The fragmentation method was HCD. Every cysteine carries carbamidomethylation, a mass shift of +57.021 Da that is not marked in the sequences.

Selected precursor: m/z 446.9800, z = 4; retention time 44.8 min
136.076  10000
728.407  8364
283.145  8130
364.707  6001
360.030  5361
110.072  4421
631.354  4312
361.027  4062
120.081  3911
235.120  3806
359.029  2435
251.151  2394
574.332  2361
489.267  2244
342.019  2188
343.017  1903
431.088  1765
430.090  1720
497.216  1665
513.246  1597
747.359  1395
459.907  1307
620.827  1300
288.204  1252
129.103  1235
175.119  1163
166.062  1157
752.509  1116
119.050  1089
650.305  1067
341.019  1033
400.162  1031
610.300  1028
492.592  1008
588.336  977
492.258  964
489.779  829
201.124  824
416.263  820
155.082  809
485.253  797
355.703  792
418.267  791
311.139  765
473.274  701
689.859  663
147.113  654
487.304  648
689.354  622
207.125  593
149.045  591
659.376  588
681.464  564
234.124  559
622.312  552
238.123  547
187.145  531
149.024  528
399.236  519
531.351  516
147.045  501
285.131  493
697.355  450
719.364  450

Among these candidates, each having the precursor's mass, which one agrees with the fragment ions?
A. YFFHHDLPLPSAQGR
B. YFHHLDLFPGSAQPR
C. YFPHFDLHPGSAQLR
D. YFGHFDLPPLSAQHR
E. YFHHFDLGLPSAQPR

Choose C, YFPHFDLHPGSAQLR. Matched b and y ions by option: 5 for A, 3 for B, 14 for C, 3 for D and 3 for E.

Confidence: confident
Labelled peaks:
110.072  Imm-H
120.081  Imm-F
136.076  Imm-Y
155.082  internal-PG
175.119  y1
207.125  internal-PH-CO
235.120  internal-PH
251.151  internal-LH
283.145  a2
288.204  y2
311.139  b2
355.703  y7-H2O++
364.707  y7++
399.236  y3-NH3
400.162  internal-HFD
416.263  y3
459.907  y12+++
487.304  y4
489.779  y9++
492.258  y13+++
492.592  y13+++ isotope
497.216  internal-PHFD
513.246  internal-HFDL
574.332  y5
610.300  internal-PHFDL
620.827  y11++
631.354  y6
689.354  y12++
689.859  y12++ isotope
728.407  y7
747.359  internal-PHFDLH